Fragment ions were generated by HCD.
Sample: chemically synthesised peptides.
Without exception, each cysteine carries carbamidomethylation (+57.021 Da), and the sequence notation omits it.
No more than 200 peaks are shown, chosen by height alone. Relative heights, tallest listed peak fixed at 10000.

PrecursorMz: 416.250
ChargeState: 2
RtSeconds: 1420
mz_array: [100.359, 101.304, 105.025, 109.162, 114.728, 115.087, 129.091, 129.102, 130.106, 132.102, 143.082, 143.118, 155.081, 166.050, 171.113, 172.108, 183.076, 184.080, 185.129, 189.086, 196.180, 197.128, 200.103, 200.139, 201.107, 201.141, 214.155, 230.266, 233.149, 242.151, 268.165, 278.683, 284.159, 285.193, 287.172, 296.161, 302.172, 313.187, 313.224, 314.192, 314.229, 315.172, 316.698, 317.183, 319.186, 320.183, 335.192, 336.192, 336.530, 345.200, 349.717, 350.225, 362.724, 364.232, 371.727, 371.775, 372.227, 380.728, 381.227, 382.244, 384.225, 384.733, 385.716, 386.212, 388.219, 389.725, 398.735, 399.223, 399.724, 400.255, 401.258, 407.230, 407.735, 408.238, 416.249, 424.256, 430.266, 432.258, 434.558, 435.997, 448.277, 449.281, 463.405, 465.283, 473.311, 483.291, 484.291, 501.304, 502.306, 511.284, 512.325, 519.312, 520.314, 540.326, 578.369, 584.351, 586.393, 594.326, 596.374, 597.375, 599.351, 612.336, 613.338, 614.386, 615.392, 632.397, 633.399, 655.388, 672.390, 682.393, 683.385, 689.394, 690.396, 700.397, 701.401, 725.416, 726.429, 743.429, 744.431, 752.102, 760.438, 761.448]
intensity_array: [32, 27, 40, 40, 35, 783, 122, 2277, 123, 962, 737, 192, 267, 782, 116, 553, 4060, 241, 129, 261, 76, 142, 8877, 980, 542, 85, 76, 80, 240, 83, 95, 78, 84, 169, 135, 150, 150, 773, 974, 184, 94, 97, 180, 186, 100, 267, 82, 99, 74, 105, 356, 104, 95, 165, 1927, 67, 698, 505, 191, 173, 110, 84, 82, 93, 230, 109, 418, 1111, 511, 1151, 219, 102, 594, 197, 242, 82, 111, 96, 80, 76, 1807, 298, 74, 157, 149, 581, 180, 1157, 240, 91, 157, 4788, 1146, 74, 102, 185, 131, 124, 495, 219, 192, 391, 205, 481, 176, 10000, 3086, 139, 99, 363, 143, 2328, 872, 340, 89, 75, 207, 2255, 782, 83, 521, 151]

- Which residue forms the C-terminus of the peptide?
  Leucine or isoleucine (L/I)

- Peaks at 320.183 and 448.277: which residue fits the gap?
  Measured gap 128.094 versus residue mass 128.095: a match to lysine (K).

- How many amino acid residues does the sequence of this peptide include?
  It has 8 residues.

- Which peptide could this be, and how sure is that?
  AQLAKSTL [99%]

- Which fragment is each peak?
  132.102 = y1 | 172.108 = a2 | 183.076 = b2-NH3 | 184.080 = b2-NH3 isotope | 185.129 = int. LA | 189.086 = int. ST | 200.103 = b2 | 200.139 = int. AK | 201.107 = b2 isotope | 201.141 = int. AK isotope | 214.155 = int. QL-CO | 233.149 = y2 | 242.151 = int. QL | 285.193 = a3 | 287.172 = int. AKS | 296.161 = b3-NH3 | 302.172 = y3-H2O | 313.187 = b3 | 313.224 = int. LAK | 314.192 = b3 isotope | 314.229 = int. LAK isotope | 316.698 = y6²⁺ | 317.183 = int. KST | 320.183 = y3 | 371.727 = y7-H2O²⁺ | 372.227 = y7-H2O²⁺ isotope | 380.728 = y7²⁺ | 381.227 = y7²⁺ isotope | 384.225 = b4 | 388.219 = int. AKST | 400.255 = int. LAKS | 401.258 = int. LAKS isotope | 407.735 = p-NH3²⁺ | 408.238 = p-NH3²⁺ isotope | 416.249 = p²⁺ | 430.266 = y4-H2O | 448.277 = y4 | 449.281 = y4 isotope | 501.304 = y5-H2O | 502.306 = y5-H2O isotope | 519.312 = y5 | 520.314 = y5 isotope | 599.351 = b6 | 614.386 = y6-H2O | 615.392 = y6-H2O isotope | 632.397 = y6 | 633.399 = y6 isotope | 682.393 = b7-H2O | 700.397 = b7 | 701.401 = b7 isotope | 743.429 = y7-NH3 | 744.431 = y7-NH3 isotope

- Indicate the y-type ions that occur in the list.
  y1, y2, y3, y4, y5, y6 and y7.

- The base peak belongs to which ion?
  The ion y6 gives the peak at m/z 632.397; it corresponds to the last 6 residues (LAKSTL), charge 1+.